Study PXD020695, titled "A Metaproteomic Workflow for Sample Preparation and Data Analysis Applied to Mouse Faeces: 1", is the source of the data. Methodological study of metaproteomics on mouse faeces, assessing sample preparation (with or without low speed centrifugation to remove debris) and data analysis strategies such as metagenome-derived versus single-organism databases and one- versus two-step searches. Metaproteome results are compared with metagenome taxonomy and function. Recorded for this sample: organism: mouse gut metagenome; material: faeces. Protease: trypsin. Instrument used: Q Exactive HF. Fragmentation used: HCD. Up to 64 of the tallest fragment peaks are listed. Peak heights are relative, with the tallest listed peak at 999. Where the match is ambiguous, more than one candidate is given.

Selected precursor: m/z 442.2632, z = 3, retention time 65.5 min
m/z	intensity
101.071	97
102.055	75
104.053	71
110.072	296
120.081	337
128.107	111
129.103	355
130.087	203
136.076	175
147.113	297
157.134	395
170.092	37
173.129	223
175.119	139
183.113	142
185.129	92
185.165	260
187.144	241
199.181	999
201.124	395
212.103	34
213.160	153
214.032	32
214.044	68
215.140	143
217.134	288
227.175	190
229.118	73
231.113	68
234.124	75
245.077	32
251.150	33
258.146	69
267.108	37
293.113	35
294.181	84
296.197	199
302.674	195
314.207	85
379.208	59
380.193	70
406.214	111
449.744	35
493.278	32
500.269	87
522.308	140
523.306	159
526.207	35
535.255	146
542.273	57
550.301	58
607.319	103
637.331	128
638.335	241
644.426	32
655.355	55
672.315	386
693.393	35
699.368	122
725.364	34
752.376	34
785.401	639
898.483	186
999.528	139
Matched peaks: y(1) +K (147.11) | y(3) +MQ (406.21) | y(4) +E (535.26) | y(5) +H (672.32) | y(6) +L (785.40) | y(7) +L (898.48) | y(7)^2 (449.74) | y(8) +T (999.53) | y(8)^2 (500.27) | b(2) +II (227.18) | y(1)-18 (129.10) | y(1)-17 (130.09) | y(2)-17 (258.15) | a(2) (199.18) | int IVT-18 (296.20) | int IVT (314.21) | int LHE (380.19) | int LLHE (493.28) | int HEMQ (526.21) | Imm-Q (101.07) | Imm-E (102.06) | Imm-M (104.05) | Imm-H (110.07)
Best match: IIVTLLHEMQK
Posterior probability: 0.50
Also possible: ILVTLLHEMQK (0.50)
Precursor neutral mass: 1323.768 Da